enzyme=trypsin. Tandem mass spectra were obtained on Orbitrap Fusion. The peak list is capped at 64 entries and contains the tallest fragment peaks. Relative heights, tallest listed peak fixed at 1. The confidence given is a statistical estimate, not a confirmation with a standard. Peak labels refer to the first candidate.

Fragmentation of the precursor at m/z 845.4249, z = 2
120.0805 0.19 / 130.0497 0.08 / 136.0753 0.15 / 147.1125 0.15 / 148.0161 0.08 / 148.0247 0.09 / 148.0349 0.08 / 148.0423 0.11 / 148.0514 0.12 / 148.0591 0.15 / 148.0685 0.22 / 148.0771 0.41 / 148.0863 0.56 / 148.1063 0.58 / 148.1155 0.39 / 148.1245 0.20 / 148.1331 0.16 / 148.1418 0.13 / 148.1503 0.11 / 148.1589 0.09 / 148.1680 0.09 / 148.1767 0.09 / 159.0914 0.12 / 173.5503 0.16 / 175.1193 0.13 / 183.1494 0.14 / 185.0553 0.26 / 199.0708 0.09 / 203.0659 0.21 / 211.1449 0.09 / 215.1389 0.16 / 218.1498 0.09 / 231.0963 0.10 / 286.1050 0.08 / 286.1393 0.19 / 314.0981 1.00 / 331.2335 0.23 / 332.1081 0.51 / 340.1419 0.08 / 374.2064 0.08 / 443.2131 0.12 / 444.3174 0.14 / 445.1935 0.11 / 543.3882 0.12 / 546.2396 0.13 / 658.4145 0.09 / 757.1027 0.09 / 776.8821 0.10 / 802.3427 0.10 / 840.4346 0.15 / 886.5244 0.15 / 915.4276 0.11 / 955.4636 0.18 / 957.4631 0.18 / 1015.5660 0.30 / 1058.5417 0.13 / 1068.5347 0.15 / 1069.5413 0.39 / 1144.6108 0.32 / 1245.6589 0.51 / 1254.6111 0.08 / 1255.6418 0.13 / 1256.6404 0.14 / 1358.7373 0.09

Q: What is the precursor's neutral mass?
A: Evaluating 2 × (m/z − 1.00728) gives 1688.835 Da.

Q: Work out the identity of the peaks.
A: y1 147.11, y2 218.15, y3 331.23, y4 444.32, y5 543.39, y6 658.41, y8 886.52, y9 1015.57, y10 1144.61, y11 1245.66, y12 1358.74, b2 203.07, b3 332.11, b4 445.19, b5 546.24, b2-H2O 185.06, b3-H2O 314.10, int. DIDV 443.21

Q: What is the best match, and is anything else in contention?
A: DSEITEEDIDVILAK
Match probability: 99%
Alternatives: none found

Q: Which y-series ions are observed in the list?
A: y1, y2, y3, y4, y5, y6, y8, y9, y10, y11 and y12.